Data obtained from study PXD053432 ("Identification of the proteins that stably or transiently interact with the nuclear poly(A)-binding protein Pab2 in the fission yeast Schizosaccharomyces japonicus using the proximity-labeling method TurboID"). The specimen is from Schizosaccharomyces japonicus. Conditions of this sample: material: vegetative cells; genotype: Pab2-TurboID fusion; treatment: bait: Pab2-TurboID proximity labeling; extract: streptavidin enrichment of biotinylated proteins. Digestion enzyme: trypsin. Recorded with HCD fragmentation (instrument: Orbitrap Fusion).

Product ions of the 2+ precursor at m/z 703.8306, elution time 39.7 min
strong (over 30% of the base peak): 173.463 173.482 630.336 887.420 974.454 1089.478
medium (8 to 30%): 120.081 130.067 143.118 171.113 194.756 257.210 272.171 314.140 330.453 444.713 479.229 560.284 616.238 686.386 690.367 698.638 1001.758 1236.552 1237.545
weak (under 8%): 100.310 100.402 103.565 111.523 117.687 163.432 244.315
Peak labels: {"y7": 887.420, "y5": 630.336, "y8": 974.454, "y9": 1089.478, "Imm-F": 120.081, "y10 13C": 1237.545, "a2": 143.118, "b2": 171.113, "y10": 1236.552, "y2": 272.171}
Candidates, best first:
#1 AVFDSPC[Carbamidomethyl]PNFPR - 0.99
Mods: carbamidomethylation on C7
Elemental formula: C63H91N17O18S
Calculated monoisotopic mass: 1405.6449 Da
Mass error: +1.3 ppm
Intensity explained: 53%
Bonds covered: 6 of 11
Organism: Schizosaccharomyces japonicus
Neutral mass: 1405.647 Da
Order not fixed by the main ion series: A1-V2, P6-C7, P8-F10, P11-R12